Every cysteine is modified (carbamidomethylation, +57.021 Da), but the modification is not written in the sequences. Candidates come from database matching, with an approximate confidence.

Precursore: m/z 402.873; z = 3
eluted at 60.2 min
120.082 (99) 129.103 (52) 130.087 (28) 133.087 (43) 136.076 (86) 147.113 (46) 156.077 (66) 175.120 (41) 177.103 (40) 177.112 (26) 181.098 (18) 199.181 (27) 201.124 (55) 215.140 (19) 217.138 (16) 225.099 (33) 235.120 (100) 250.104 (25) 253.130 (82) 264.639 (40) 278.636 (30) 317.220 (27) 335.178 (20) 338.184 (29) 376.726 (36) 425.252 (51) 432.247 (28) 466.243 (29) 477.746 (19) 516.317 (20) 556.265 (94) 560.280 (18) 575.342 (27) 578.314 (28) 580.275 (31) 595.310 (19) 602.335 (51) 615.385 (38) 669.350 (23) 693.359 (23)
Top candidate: DRFHLLGDPH (75%); else something unlisted (25%)
Neutral mass: 1205.597 Da
Peak labels:
120.08 → Imm-F
156.08 → y1
235.12 → y2-H2O
253.13 → y2
278.64 → b4^2
335.18 → b5^2
477.75 → b8^2
556.27 → b4
669.35 → b5

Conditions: Sample organism: Homo sapiens. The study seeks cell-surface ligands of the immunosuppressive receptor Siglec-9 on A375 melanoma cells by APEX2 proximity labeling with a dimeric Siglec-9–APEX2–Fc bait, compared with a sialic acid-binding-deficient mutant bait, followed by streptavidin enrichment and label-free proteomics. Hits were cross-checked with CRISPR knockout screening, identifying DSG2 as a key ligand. Conditions of this sample: strain: A375 melanoma cell line; material: cells; extract: streptavidin enrichment of biotinylated proteins. Digestion of the proteins employed trypsin. MS/MS on Q Exactive, fragmentation by HCD.